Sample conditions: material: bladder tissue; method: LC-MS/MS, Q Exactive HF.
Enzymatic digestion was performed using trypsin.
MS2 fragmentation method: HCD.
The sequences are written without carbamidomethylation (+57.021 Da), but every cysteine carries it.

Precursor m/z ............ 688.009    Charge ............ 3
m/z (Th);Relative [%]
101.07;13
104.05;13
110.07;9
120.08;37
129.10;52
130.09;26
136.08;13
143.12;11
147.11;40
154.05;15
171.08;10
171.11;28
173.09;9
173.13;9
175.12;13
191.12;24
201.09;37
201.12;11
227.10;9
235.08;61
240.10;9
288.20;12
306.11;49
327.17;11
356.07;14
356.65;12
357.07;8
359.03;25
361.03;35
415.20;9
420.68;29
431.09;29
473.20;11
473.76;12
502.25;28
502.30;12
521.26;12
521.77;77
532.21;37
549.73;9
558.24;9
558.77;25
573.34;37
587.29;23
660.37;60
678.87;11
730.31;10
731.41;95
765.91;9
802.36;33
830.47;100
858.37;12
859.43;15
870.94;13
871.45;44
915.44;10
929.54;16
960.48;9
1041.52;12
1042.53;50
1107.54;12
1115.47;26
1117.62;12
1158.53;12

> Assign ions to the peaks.
  147.11 y1
  502.30 y4
  573.34 y5
  660.37 y6
  731.41 y7
  830.47 y8
  929.54 y9
  1117.62 y11
  765.91 y15^2
  235.08 b2
  306.11 b3
  532.21 b5
  730.31 b7
  858.37 b8
  129.10 y1-H2O
  130.09 y1-NH3
  171.08 b2-CH4SO
  1115.47 b11-H2O
  327.17 internal-PTQ
  415.20 internal-SAQQ
  101.07 imm Q
  104.05 imm M

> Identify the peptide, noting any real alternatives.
{"SM[+15.9949]APEPTQSSTVVASAQQVK": 0.99}

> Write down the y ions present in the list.
y1, y4, y5, y6, y7, y8, y9, y11 and y15.

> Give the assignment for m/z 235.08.
The ion b2 gives the peak at m/z 235.08; it corresponds to the first 2 residues (SM), charge 1+.

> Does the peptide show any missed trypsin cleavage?
None.